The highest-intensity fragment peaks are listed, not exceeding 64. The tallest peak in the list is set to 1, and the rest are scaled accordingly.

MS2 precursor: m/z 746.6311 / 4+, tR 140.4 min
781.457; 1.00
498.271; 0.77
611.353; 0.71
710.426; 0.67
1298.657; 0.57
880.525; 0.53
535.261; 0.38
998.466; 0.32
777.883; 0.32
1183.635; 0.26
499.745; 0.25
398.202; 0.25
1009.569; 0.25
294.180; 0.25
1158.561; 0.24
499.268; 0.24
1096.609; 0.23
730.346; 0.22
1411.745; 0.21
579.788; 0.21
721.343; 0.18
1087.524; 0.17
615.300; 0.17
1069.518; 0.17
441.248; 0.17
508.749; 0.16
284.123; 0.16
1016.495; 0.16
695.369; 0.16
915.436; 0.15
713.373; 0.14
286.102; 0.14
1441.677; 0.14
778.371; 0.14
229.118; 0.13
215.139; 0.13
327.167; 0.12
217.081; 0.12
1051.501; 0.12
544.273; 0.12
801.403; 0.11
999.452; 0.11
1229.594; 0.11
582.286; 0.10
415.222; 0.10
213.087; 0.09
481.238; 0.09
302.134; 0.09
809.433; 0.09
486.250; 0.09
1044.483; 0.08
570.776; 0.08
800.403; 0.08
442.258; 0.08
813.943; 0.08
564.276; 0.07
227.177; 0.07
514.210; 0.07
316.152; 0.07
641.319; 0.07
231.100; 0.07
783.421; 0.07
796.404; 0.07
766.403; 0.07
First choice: TGPAATTLSDTAAAETLIDSSEVAVIGFFK 99%
Mods: none | Bonds covered: 21 of 29 | Residues the ladder does not order: T1-A4, T6-L8, E15-L17, F29-K30
Peak labels: 294.18 is y_2, 441.25 is y_3, 498.27 is y_4, 611.35 is y_5, 710.43 is y_6, 781.46 is y_7, 880.53 is y_8, 1009.57 is y_9, 1096.61 is y_10, 1183.64 is y_11, 1298.66 is y_12, 1411.75 is y_13, 327.17 is b_4, 398.20 is b_5, 713.37 is b_8, 800.40 is b_9, 915.44 is b_10, 1016.50 is b_11, 1087.52 is b_12, 1158.56 is b_13, 1229.59 is b_14, 641.32 is y_12-NH3^2, 481.24 is b_6-H2O, 582.29 is b_7-H2O, 695.37 is b_8-H2O, 998.47 is b_11-H2O, 1069.52 is b_12-H2O, 1441.68 is b_16-H2O, 215.14 is internal-TL, 217.08 is internal-DT, 227.18 is internal-LI, 229.12 is internal-ID, 284.12 is internal-AET-H2O, 302.13 is internal-AET, 316.15 is internal-LSD

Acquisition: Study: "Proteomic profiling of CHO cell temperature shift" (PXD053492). The sample analysed here came from Cricetulus griseus. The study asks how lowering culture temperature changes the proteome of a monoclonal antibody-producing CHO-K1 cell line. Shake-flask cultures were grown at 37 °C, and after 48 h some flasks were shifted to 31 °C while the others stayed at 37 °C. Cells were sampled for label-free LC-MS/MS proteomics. Sample conditions: strain: CHO-K1 (monoclonal antibody producing); material: cells; medium: SFM-II; treatment: temperature shift to 31 °C. The enzyme used for digestion was trypsin. Measured on Orbitrap Eclipse (HCD).